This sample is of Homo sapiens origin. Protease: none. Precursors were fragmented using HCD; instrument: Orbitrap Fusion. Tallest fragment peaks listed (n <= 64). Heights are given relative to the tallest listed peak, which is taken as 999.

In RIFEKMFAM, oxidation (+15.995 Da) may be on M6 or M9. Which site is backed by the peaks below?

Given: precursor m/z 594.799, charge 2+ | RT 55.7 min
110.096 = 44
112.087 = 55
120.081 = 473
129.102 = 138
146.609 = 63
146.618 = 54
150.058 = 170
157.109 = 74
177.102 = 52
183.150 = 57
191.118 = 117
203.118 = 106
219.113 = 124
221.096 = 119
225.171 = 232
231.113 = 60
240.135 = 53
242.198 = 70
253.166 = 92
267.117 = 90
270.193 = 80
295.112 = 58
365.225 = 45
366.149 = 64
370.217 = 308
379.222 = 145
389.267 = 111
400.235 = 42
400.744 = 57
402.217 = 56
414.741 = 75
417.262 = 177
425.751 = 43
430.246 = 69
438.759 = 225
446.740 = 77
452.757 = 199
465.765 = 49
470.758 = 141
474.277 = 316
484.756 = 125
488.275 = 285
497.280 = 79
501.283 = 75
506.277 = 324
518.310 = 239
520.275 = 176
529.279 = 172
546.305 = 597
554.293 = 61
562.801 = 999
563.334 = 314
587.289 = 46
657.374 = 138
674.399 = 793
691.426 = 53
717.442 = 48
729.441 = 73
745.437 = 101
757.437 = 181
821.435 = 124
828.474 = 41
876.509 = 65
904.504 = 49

The site of modification is M6; the peptide is RIFEKM(ox)FAM. A modification at M6 accounts for y1 at 150.058, b7^2 at 484.756 and b8^2 at 520.275, whereas one at M9 does not.

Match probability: 99%
Peak labels: 562.801 precursor-CH4SO^2, 674.399 b5, 546.305 b4, 120.081 immonium F, 518.310 a4, 757.437 b6-CH4SO, 417.262 b3, 520.275 b8^2, 529.279 b4-NH3, 150.058 y1, 657.374 b5-NH3, 484.756 b7^2, 821.435 b6, 221.096 y2, 389.267 a3, 253.166 b2-NH3, 270.193 b2, 242.198 a2, 366.149 int. M(ox)FA, 402.217 b6-H2O^2, 112.087 immonium R-NH3, 904.504 b7-CH4SO, 400.235 b3-NH3